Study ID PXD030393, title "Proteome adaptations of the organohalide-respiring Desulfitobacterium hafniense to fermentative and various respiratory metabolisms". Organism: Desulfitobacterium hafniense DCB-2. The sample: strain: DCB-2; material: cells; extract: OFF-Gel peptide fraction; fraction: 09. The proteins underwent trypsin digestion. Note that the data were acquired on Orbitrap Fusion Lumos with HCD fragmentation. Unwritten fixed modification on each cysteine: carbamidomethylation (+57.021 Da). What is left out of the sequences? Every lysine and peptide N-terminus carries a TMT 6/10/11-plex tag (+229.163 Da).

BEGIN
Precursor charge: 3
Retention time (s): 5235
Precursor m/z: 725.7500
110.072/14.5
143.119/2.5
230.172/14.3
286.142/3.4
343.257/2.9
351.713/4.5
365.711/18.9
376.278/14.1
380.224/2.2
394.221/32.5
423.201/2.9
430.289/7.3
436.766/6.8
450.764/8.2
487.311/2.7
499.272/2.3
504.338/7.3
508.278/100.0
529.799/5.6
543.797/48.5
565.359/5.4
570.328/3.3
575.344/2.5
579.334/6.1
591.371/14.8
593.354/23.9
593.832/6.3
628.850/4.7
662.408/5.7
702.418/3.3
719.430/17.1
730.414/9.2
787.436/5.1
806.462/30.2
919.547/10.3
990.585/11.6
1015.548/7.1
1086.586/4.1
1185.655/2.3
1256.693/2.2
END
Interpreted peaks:
* 376.278 = y(1)
* 504.338 = y(2)
* 591.371 = y(3)
* 662.408 = y(4)
* 719.430 = y(5)
* 806.462 = y(6)
* 919.547 = y(7)
* 990.585 = y(8)
* 343.257 = b(1)
* 430.289 = b(2)
* 593.354 = b(3)
* 730.414 = b(4)
* 365.711 = b(4)(2+)
* 787.436 = b(5)
* 394.221 = b(5)(2+)
* 450.764 = b(6)(2+)
* 1015.548 = b(7)
* 508.278 = b(7)(2+)
* 1086.586 = b(8)
* 543.797 = b(8)(2+)
* 1185.655 = b(9)
* 1256.693 = b(10)
* 628.850 = b(10)(2+)
* 487.311 = y(2)-NH3
* 575.344 = b(3)-H2O
* 499.272 = b(7)-H2O(2+)
* 565.359 = a(3)
* 702.418 = a(4)
* 286.142 = internal GLD
* 423.201 = internal HGLD
* 110.072 = imm(H)
* 230.172 = tag ion
Leading candidate: LSYHGLDAVAISGASQK (confidence 0.99)
Elemental formula: C91[13C]8H161N23[15N]2O29 | Calculated monoisotopic mass: 2174.2101 Da | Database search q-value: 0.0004 | Taxon: Desulfitobacterium hafniense | Precursor neutral mass: 2174.228 Da | Stretches of unproven order: none